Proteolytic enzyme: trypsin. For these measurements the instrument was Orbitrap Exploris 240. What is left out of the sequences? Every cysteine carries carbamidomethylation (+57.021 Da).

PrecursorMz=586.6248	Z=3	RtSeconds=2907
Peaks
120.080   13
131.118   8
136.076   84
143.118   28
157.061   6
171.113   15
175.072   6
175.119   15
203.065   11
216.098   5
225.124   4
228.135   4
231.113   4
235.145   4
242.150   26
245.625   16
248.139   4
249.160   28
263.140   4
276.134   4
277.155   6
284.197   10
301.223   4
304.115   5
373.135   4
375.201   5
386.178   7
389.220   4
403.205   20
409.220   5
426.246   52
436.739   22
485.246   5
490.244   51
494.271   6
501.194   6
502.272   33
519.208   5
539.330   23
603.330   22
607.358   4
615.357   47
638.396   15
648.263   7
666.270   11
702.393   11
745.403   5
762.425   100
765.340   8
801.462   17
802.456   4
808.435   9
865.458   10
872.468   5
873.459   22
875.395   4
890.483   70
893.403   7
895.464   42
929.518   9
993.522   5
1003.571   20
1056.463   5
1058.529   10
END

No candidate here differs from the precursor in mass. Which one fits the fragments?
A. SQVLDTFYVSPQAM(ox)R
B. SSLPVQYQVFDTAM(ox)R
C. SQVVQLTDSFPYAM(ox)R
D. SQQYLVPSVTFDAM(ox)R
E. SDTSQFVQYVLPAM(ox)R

The answer is E. b and y ions with a match: 2 for A, 2 for B, 2 for C, 2 for D and 14 for E.

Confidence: 0.99
Fragment assignments: 120.080 is F immonium; 136.076 is Y immonium; 175.072 is a2+; 175.119 is y1+; 203.065 is b2+; 245.625 is y4++; 304.115 is b3+; 373.135 is b4-H2O+; 375.201 is internal QFV; 426.246 is y4-CH4SO+; 490.244 is y4+; 501.194 is b5-H2O+; 519.208 is b5+; 539.330 is y5-CH4SO+; 603.330 is y5+; 638.396 is y6-CH4SO+; 648.263 is b6-H2O+; 666.270 is b6+; 702.393 is y6+; 765.340 is b7+; 801.462 is y7-CH4SO+; 865.458 is y7+; 875.395 is b8-H2O+; 893.403 is b8+; 929.518 is y8-CH4SO+; 993.522 is y8+; 1056.463 is b9+
Another precursor seems to contribute: LYSSNLATFR/2 at m/z 586.31, with 277.155 is b2+; 494.271 is y4+; 607.358 is y5+; 808.435 is y7+; 895.464 is y8+; 1058.529 is y9+